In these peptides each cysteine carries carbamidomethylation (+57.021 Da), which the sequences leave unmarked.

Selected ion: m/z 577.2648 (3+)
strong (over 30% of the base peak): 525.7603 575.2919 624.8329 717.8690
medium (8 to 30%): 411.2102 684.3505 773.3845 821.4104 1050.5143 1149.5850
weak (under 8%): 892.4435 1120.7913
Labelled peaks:
684.3505 → y5
1050.5143 → y9
525.7603 → y9 2+
Candidate sequences:
* M[Oxidation]SSSRDTHAGESRHR 0.60

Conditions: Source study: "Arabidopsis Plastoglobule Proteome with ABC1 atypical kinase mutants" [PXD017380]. Sample: Arabidopsis thaliana. Conditions of this sample: strain: Col-0; time: 2.5 weeks growth; medium: soil, 16 hour photoperiod. Proteins were digested with trypsin. The mass spectrometer used for acquisition was Q Exactive.